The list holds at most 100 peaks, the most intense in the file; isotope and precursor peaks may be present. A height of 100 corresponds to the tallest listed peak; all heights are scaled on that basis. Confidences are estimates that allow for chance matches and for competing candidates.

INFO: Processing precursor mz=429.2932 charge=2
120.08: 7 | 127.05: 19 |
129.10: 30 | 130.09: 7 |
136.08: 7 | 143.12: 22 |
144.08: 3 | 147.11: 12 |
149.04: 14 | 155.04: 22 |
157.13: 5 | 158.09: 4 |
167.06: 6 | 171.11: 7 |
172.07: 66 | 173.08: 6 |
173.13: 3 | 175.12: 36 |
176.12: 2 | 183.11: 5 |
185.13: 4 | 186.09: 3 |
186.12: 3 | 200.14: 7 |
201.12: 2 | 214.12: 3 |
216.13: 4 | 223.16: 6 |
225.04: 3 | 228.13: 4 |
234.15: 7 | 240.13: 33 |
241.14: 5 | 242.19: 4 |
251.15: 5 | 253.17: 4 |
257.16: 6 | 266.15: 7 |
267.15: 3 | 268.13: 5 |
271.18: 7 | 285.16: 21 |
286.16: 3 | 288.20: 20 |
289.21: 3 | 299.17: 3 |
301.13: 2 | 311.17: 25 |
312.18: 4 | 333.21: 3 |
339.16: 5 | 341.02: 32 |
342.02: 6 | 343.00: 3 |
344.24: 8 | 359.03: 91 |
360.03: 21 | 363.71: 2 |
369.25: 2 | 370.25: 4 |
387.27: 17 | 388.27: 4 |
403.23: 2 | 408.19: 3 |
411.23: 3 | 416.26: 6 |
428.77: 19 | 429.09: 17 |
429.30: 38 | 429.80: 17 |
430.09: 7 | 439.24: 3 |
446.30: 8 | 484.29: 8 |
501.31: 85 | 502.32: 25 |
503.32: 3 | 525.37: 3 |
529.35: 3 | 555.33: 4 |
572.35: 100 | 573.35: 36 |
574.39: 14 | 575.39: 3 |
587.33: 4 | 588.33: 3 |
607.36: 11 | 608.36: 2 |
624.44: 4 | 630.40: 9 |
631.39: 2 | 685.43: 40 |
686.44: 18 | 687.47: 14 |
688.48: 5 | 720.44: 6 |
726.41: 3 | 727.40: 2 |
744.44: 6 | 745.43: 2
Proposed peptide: GLIKLVSK
P(correct): 90%
Formula: C40H76N10O10
Calculated mass: 856.5746 Da
Share of listed intensity explained: 12%
Cleavages seen: 6 of 7
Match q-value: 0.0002
From protein: Small ribosomal subunit protein eS25 (RPS25, P62851)
Residues: 95-102
Organism: Homo sapiens
Observed mass: 856.572 Da
Stretches of unproven order: G1-L2
Assignments: 129.10 -> y1-H2O, 130.09 -> y1-NH3, 143.12 -> a2, 147.11 -> y1, 171.11 -> b2, 216.13 -> y2-H2O, 234.15 -> y2, 333.21 -> y3, 344.24 -> y6 2+, 446.30 -> y4, 525.37 -> b5, 574.39 -> y5, 575.39 -> y5 M+1, 624.44 -> b6, 687.47 -> y6, 688.48 -> y6 M+1

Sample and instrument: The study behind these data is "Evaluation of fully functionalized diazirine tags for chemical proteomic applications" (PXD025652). The sample was sourced from Homo sapiens. The digestion used trypsin. Mass spectrometer Orbitrap Fusion Lumos, fragmentation HCD.